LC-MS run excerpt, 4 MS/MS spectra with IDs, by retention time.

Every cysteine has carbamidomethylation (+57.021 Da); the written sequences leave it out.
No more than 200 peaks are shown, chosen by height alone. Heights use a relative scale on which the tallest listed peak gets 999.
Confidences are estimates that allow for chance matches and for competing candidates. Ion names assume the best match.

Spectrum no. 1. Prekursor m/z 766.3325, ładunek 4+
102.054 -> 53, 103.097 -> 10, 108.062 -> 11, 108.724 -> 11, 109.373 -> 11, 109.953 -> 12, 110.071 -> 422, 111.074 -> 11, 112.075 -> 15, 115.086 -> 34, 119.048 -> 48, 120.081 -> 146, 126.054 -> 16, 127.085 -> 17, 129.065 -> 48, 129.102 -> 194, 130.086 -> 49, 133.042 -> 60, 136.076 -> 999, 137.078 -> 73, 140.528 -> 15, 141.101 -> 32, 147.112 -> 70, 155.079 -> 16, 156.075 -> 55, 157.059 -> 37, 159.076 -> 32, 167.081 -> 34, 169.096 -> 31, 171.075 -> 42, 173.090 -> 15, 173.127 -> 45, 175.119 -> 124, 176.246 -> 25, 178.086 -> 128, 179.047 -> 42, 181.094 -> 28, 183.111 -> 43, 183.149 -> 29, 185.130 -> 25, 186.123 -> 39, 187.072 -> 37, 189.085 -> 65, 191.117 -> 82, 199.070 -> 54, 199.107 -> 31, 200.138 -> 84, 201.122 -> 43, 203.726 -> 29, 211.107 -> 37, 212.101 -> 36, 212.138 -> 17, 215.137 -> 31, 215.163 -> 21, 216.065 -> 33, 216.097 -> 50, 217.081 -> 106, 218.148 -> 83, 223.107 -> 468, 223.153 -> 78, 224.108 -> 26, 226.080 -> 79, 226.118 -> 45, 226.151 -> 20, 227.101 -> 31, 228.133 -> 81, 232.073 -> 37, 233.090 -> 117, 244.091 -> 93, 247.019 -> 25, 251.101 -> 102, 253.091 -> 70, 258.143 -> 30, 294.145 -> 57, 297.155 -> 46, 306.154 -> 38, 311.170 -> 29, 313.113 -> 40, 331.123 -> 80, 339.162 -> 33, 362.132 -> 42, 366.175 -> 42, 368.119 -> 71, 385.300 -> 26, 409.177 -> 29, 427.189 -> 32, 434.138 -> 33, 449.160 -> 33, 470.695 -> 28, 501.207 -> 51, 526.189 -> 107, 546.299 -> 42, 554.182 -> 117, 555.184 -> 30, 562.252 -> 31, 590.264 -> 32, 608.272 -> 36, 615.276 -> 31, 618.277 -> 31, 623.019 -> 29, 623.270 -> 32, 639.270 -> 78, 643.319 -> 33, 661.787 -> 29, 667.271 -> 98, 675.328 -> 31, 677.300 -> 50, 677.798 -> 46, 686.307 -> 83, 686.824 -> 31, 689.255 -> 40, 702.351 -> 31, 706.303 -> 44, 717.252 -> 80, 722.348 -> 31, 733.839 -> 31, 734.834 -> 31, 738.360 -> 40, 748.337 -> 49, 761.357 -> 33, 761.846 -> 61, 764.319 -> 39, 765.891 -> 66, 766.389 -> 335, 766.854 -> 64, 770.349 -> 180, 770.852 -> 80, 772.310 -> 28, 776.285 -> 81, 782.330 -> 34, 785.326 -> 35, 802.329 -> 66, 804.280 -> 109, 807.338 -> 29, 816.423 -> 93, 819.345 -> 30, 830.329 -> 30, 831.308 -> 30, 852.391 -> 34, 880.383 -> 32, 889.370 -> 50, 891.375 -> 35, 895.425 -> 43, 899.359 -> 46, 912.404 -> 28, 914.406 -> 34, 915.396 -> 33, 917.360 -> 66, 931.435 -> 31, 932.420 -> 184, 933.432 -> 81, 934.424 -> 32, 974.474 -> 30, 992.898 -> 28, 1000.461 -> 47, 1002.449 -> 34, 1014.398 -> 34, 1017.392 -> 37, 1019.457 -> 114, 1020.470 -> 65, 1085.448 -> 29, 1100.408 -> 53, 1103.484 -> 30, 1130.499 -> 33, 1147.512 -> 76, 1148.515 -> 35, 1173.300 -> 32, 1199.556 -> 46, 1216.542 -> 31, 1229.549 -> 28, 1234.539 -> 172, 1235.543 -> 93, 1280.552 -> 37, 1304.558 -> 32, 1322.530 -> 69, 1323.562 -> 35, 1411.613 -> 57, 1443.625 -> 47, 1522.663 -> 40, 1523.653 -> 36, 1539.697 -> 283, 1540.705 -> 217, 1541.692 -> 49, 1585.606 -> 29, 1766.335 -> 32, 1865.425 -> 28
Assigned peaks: immonium Y 136.076 | a2 223.107 | immonium H 110.071 | y14 1539.697 | y14 isotope 1540.705 | y1-H2O 129.102 | y8 932.420 | y14++ 770.349 | y11 1234.539 | b2-H2O 233.090 | y9 1019.457 | SE internal 217.081 | b2 251.101 | EN internal 244.091 | y11 isotope 1235.543 | y2-H2O 200.138 | y12++ 686.307 | y2 218.148 | NL internal 228.133 | SEN internal 331.123 | y14++ isotope 770.852 | EN-H2O internal 226.080 | b17+++ 639.270 | y10 1147.512 | immonium Y isotope 137.078 | DDH internal 368.119 | y1 147.112 | DH internal 253.091 | b14-NH3++ 802.329 | SE-CO internal 189.085 | y14-NH3++ 761.846 | immonium C(cam) 133.042 | SE-H2O internal 199.070 | immonium E 102.054 | y12-H2O++ 677.300 | SQ internal 216.097 | y1-NH3 130.086 | y12-H2O++ isotope 677.798 | y2-NH3 201.122 | y16++ 895.425 | b3-H2O 362.132 | y5 546.299 | DHI internal 366.175 | y14-NH3 1522.663 | SEN-H2O internal 313.113 | PAH internal 306.154 | GE internal 187.072 | y14-NH3 isotope 1523.653 | PAHSQS internal 608.272 | y10 isotope 1148.515 | y8-H2O 914.406 | y10-NH3 1130.499 | y8-NH3 915.396 | y14-H2O++ 761.357 | PA-CO internal 141.101 | GE-CO internal 159.076 | PA internal 169.096 | y11-H2O 1216.542 | y6 675.328 | y22+++ 819.345 | y20++ 1103.484 | y7-H2O++ 409.177 | a2 isotope 224.108 | immonium H isotope 111.074
Ranked matches:
1. YSENLSYGEDDHIPAHSQSPCERGDAK | strong, 90%
Monoisotopic mass: 3061.3108 Da; Precursor mass error: -3.2 ppm; Intensity explained: 54%; Order not shown by the fragments: Y1-S2, E3-L5, S6-Y7, G8-D11, H12-I13, P14-A15, P20-C21, R23-D25

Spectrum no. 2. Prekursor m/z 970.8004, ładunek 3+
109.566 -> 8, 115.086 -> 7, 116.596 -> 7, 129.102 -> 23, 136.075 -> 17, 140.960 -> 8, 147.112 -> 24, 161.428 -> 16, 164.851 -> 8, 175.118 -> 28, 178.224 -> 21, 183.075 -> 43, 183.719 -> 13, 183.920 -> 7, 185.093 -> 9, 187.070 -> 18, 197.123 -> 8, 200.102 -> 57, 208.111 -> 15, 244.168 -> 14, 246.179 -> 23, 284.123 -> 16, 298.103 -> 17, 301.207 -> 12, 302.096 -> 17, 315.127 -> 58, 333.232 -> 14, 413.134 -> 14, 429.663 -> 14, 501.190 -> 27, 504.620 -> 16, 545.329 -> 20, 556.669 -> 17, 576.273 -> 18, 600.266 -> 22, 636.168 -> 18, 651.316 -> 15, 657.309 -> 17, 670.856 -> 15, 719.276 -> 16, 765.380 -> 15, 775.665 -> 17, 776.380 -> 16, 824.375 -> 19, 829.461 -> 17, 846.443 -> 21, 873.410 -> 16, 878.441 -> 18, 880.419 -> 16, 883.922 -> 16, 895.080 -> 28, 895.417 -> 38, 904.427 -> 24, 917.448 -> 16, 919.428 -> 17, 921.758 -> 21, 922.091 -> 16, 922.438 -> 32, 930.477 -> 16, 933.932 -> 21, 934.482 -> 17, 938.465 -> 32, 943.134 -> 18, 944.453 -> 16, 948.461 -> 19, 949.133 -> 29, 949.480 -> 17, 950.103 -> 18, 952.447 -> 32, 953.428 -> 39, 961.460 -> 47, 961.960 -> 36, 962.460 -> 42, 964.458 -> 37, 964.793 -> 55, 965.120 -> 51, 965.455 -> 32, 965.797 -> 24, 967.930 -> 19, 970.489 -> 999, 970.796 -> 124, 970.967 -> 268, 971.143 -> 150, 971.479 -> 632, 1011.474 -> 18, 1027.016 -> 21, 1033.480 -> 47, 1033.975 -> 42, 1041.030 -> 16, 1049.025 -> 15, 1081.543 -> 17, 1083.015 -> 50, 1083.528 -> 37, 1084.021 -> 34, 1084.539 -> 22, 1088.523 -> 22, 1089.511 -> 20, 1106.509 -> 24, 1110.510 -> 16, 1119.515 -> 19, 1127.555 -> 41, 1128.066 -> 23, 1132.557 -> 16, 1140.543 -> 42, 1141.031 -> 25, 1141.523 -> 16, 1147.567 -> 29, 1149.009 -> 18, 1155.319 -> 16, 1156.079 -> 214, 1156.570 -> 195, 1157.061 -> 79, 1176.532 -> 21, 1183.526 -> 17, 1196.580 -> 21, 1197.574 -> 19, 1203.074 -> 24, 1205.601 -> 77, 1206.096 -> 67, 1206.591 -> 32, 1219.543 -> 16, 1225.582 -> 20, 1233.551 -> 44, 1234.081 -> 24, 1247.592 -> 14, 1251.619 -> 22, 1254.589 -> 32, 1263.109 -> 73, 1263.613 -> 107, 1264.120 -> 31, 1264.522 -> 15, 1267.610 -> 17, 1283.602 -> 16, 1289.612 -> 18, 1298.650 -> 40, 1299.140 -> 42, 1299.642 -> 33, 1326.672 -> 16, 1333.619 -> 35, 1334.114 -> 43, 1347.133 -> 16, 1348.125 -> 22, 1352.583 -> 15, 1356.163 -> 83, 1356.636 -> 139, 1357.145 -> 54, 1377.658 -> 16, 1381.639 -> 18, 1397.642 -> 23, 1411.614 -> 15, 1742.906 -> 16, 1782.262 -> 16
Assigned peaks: y21++ 1156.079 | y21++ isotope 1156.570 | precursor+++ 970.796 | y23++ isotope 1263.613 | y25++ 1356.163 | y22++ 1205.601 | y23++ 1263.109 | y22++ isotope 1206.096 | b3 315.127 | b2 200.102 | b2-NH3 183.075 | y20++ 1127.555 | y24++ 1298.650 | y23-NH3++ 1254.589 | y22++ 2nd isotope 1206.591 | y23++ 2nd isotope 1264.120 | y21-NH3++ 1147.567 | b5 501.190 | y25+++ 904.427 | y1 147.112 | y20++ isotope 1128.066 | y1-H2O 129.102 | y2 246.179 | b6 600.266 | y22-H2O++ 1196.580 | y18++ 1027.016 | y5 545.329 | b16-NH3++ 824.375 | b19-H2O++ 967.930 | y24-H2O++ 1289.612 | b22++ 1183.526 | DAD internal 302.096 | y7 829.461 | immonium Y 136.075 | b3-NH3 298.103 | y25-H2O++ 1347.133
Ranked matches:
1. AQDADVGSNSISSYRLSSNEHFALDVK | strong, 90%
Monoisotopic mass: 2909.3791 Da; Precursor mass error: +0.1 ppm; Intensity explained: 26%; Order not shown by the fragments: A1-Q2, S8-N9, S10-E20, H21-F22, A23-D25

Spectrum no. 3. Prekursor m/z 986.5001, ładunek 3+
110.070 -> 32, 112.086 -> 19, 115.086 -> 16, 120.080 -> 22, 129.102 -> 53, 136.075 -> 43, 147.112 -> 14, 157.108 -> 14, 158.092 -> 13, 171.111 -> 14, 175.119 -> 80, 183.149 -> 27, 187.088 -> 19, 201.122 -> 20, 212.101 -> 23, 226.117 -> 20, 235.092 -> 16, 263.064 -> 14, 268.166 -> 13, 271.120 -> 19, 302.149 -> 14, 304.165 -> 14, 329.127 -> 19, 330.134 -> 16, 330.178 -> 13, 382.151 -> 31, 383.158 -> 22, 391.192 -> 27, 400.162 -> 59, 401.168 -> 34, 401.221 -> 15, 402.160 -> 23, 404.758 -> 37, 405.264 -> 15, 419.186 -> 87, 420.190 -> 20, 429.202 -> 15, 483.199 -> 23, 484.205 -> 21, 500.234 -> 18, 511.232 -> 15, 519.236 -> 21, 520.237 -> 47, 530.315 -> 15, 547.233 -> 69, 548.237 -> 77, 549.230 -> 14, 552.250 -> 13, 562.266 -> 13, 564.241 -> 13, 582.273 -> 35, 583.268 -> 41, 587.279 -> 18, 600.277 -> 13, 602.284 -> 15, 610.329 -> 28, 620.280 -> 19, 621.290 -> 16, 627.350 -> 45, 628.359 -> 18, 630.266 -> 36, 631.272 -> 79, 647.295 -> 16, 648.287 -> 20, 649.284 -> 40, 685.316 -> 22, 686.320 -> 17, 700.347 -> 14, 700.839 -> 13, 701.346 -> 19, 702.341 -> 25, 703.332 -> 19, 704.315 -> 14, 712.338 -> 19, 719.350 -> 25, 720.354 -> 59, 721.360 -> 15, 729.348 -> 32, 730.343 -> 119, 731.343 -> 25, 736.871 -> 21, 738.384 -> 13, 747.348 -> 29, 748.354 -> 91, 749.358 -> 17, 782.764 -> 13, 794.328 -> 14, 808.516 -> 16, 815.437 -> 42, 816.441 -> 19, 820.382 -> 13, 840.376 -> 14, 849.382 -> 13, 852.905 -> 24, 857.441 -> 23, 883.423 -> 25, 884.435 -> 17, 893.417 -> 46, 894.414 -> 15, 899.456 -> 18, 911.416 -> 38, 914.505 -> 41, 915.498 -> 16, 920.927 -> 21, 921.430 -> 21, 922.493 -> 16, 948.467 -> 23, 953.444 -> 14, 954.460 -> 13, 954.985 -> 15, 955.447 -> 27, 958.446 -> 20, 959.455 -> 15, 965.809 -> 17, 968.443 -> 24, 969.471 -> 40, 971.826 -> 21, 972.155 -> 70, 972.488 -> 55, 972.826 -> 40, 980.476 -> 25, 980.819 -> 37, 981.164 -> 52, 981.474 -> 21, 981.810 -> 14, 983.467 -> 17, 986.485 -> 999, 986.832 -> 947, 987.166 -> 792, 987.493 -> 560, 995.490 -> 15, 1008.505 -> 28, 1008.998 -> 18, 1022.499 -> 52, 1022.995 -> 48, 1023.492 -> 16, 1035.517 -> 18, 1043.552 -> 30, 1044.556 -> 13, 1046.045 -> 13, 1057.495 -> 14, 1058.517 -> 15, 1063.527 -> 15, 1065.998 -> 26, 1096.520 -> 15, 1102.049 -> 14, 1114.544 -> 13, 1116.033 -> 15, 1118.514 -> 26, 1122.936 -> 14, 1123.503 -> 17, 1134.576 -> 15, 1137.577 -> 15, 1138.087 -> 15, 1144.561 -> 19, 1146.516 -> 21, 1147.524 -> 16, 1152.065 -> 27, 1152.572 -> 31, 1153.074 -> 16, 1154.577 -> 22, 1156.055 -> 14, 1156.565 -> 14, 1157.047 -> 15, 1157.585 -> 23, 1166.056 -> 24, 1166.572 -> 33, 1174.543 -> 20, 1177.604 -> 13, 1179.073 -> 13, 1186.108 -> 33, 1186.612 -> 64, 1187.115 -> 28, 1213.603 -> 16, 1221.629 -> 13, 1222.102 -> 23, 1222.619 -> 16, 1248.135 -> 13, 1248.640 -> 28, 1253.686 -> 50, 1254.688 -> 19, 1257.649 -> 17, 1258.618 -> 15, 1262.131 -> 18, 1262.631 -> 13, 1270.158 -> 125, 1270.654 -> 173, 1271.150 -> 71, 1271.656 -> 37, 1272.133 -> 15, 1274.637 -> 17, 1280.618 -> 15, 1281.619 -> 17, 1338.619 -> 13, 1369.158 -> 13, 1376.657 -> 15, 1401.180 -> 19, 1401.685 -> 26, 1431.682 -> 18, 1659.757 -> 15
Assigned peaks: y24++ isotope 1270.654 | y24++ 1270.158 | b3 419.186 | y1 175.119 | y24++ 2nd isotope 1271.150 | y22++ isotope 1186.612 | b18++ 1022.499 | y12 1253.686 | b18++ isotope 1022.995 | y6 627.350 | immonium Y 136.075 | y8 815.437 | y9 914.505 | y24++ 3rd isotope 1271.656 | y22++ 1186.108 | y10 1043.552 | y22++ 2nd isotope 1187.115 | y6-NH3 610.329 | a3 391.192 | b21++ 1166.056 | b15++ 852.905 | b3-NH3 402.160 | immonium F 120.080 | b10 1146.516 | b3 isotope 420.190 | APG internal 226.117 | y8 isotope 816.441 | immonium R-NH3 112.086 | y12 isotope 1254.688 | y6 isotope 628.359 | b23-H2O++ 1262.131 | b5 587.279 | b9 983.467 | b10 isotope 1147.524 | a2 235.092 | b18++ 2nd isotope 1023.492 | y21++ 1137.577 | y21++ isotope 1138.087 | b19-NH3++ 1063.527 | GFP internal 302.149 | y1-H2O 157.108 | b12++ 700.347 | PLG internal 268.166 | y10 isotope 1044.556 | y22-NH3++ 1177.604 | y23++ 1221.629 | b23-H2O++ isotope 1262.631 | y1-NH3 158.092
Ranked matches:
1. MMRPAPGQNYPRTGFPLEVSTPLGQGR | strong, 90%
Monoisotopic mass: 2956.4800 Da; Precursor mass error: -0.5 ppm; Intensity explained: 19%; Order not shown by the fragments: M1-R3, G7-N9, P11-R12, T13-F15, P16-L17, S20-T21, P22-G26

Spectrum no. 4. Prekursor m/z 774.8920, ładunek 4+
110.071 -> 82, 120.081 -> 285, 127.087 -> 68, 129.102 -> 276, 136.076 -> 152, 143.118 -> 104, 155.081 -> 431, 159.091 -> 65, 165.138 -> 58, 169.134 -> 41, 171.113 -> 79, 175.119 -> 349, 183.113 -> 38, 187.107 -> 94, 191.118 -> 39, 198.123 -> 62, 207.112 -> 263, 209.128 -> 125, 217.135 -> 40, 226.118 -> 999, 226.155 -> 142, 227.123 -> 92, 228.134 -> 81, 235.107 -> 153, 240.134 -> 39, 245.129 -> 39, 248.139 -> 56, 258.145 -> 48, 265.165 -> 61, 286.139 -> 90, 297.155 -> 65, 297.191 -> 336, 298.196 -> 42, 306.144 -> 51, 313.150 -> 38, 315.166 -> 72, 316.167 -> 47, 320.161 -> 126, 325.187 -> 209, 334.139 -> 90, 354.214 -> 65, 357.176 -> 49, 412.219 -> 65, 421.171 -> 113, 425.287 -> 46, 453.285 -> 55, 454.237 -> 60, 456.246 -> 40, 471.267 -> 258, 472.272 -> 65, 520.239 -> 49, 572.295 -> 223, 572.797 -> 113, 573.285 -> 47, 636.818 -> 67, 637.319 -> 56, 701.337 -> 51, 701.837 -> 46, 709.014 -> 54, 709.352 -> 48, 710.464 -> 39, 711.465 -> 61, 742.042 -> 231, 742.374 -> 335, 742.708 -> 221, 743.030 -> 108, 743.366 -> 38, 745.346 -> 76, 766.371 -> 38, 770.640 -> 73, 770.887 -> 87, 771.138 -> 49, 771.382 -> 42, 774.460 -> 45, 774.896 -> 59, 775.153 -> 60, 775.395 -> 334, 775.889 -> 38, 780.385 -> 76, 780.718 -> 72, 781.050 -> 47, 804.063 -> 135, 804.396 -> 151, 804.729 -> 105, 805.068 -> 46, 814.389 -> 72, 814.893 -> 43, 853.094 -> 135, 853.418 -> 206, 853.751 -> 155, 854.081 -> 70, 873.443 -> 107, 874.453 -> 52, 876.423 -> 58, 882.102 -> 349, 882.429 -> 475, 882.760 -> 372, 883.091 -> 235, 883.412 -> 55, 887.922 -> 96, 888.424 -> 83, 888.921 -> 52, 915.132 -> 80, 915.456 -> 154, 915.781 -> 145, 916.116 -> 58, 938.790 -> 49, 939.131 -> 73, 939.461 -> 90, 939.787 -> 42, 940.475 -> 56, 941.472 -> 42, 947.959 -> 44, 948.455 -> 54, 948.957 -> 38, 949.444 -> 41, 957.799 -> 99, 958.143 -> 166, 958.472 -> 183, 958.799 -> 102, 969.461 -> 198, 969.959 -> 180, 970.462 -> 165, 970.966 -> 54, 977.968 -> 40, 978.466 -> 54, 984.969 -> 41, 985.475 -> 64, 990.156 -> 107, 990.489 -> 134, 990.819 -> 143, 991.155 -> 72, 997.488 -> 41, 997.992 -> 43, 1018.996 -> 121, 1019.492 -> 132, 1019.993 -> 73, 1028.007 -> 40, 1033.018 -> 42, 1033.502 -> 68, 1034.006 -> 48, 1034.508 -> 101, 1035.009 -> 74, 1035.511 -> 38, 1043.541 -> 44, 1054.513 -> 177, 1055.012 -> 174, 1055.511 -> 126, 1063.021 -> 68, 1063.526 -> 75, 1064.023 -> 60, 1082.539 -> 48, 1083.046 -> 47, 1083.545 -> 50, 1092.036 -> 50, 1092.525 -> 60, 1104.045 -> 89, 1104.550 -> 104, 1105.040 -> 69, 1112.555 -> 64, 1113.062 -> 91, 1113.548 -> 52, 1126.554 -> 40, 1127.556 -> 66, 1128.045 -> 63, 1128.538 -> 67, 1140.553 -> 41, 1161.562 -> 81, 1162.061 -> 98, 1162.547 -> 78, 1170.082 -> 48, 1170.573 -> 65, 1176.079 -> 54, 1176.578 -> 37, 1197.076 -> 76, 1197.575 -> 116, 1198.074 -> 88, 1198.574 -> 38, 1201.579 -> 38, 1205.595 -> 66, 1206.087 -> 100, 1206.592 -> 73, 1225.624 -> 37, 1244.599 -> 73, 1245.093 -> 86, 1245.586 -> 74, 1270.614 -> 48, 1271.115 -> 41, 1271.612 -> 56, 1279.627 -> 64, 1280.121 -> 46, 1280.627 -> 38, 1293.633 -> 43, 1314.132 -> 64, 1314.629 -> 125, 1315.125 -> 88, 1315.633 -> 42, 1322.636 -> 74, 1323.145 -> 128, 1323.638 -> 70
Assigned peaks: PGA internal 226.118 | y22+++ isotope 882.429 | PG internal 155.081 | y22+++ 2nd isotope 882.760 | y22+++ 882.102 | y1 175.119 | y18+++ isotope 742.374 | immonium F 120.081 | SF-CO internal 207.112 | y4 471.267 | y22+++ 3rd isotope 883.091 | y18+++ 742.042 | y9++ 572.295 | y18+++ 2nd isotope 742.708 | PGAV internal 325.187 | y15-NH3++ 969.461 | y15-NH3++ isotope 969.959 | y17-NH3++ 1054.513 | y17-NH3++ isotope 1055.012 | y15-NH3++ 2nd isotope 970.462 | SF internal 235.107 | immonium Y 136.076 | y20+++ isotope 804.396 | y26+++ 2nd isotope 990.819 | b2 226.155 | y20+++ 804.063 | y21+++ 853.094 | y26+++ isotope 990.489 | y16-NH3++ isotope 1019.492 | y22++ isotope 1323.145 | y17-NH3++ 2nd isotope 1055.511 | b2-NH3 209.128 | y22-NH3++ isotope 1314.629 | y16-NH3++ 1018.996 | y20-NH3++ isotope 1197.575 | y9++ isotope 572.797 | SFAD internal 421.171 | b9 873.443 | y26+++ 990.156 | y20+++ 2nd isotope 804.729 | y18-NH3++ isotope 1104.550 | AV-CO internal 143.118 | y20++ isotope 1206.087 | y25+++ 957.799 | y19-NH3++ isotope 1162.061 | y14-NH3++ 887.922 | VS internal 187.107 | PGA internal isotope 227.123 | y18++ isotope 1113.062 | y24+++ 2nd isotope 939.461 | ADV internal 286.139 | FAD internal 334.139 | y18-NH3++ 1104.045 | y22-NH3++ 2nd isotope 1315.125 | y20-NH3++ 2nd isotope 1198.074 | y12-NH3++ 770.887 | y14-NH3++ isotope 888.424 | y19-NH3++ 1161.562 | GAV internal 228.134 | y23+++ 915.132 | AV internal 171.113 | y19+++ 780.385 | y20-NH3++ 1197.076 | y17++ isotope 1063.526 | y22++ 1322.636 | y16-NH3++ 2nd isotope 1019.993 | y24+++ isotope 939.131 | precursor-NH3++++ 770.640 | y20++ 2nd isotope 1206.592 | y13-NH3++ 814.389 | y26+++ 3rd isotope 991.155 | GAVS internal 315.166 | y19+++ isotope 780.718 | y22++ 2nd isotope 1323.638 | PG-CO internal 127.087 | y17++ 1063.021 | y10++ 636.818 | y20++ 1205.595 | immonium W 159.091 | PAQ internal 297.155 | b4 354.214 | PGAVS internal 412.219 | y4 isotope 472.272 | y18++ 1112.555 | y22-NH3++ 1314.132 | b3-H2O 265.165 | y4-NH3 454.237 | precursor++++ isotope 775.153 | y17++ 2nd isotope 1064.023 | precursor++++ 774.896 | y21-NH3++ 2nd isotope 1271.612 | y10++ isotope 637.319 | b5 453.285 | y17+++ 709.014 | y15++ isotope 978.466 | y15-NH3++ 3rd isotope 970.966 | b9 isotope 874.453 | y14-NH3++ 2nd isotope 888.921 | y11++ 701.337 | SFA internal 306.144 | ADVA internal 357.176 | y24+++ 938.790 | y19++ 1170.082 | y17+++ isotope 709.352 | AVS internal 258.145 | y21-NH3++ 1270.614 | y19+++ 2nd isotope 781.050 | a5 425.287 | y11++ isotope 701.837 | y20+++ 3rd isotope 805.068 | b11 1043.541 | y13-NH3++ isotope 814.893 | y22-NH3++ 3rd isotope 1315.633 | y12-NH3++ isotope 771.382 | y21-NH3++ isotope 1271.115 | y15++ 977.968 | y9-NH3 1126.554 | AVS-H2O internal 240.134 | y20-NH3++ 3rd isotope 1198.574
Ranked matches:
1. KPGAVSFADVAVYFSREEWGCLRPAQR | very strong, 99%
Monoisotopic mass: 3095.5400 Da; Precursor mass error: -0.3 ppm; Intensity explained: 70%; Order not shown by the fragments: Y13-R16, W19-R23, P24-Q26

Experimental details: Sample details: run type: standard. Fragmentation was done with HCD. Material: synthetic peptides.